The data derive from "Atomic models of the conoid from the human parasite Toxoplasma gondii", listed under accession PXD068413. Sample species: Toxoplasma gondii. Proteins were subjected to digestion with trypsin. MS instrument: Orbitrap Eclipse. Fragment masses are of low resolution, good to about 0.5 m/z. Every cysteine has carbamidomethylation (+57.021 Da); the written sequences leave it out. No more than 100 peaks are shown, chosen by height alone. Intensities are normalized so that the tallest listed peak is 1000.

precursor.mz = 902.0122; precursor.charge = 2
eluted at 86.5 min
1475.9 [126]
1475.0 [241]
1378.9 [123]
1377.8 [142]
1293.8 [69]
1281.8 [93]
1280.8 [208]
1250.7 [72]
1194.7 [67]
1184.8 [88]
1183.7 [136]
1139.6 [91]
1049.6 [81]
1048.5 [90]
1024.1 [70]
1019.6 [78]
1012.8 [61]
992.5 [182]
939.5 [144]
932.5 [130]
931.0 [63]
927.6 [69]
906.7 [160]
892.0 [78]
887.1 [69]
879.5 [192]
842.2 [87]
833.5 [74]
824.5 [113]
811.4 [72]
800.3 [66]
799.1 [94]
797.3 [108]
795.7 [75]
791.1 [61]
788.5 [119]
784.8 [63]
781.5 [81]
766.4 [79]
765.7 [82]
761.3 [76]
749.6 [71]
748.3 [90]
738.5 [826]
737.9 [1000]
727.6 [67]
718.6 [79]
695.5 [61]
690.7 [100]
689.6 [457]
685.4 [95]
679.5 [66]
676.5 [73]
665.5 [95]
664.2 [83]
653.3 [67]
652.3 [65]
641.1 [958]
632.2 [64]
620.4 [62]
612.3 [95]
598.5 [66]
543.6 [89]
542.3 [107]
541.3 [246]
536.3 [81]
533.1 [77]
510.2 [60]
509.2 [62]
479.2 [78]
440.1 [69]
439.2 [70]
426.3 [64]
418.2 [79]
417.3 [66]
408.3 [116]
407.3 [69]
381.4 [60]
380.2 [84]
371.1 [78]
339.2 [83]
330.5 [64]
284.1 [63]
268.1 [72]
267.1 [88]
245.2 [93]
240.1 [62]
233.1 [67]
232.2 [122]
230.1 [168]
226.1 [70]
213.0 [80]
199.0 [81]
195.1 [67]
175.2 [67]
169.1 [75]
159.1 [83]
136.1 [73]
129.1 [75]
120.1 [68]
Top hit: SAAVPPPPFPSPVLLTGR
Confidence: near certain
Modified residues: none; Precursor mass error: +0.4 ppm; Matched intensity: 42%; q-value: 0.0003; Residues the ladder does not order: S1-A2, P8-F9, P10-S11, P12-T16
Annotated peaks: F immonium at 120.1, b2 at 159.1, y1 at 175.2, b3 at 230.1, y2 at 232.2, b5-H2O at 408.3, b5 at 426.3, y5-H2O at 541.3, y5-H2O iso1 at 542.3, b7 at 620.4, y12^2 at 641.1, y13^2 at 689.6, y14^2 at 737.9, y8-H2O at 824.5, y9 at 939.5, b11 at 1048.5, y11 at 1183.7, y11 iso1 at 1184.8, y12 at 1280.8, y12 iso1 at 1281.8, y13 at 1377.8, y13 iso1 at 1378.9, y14 at 1475.0, y14 iso1 at 1475.9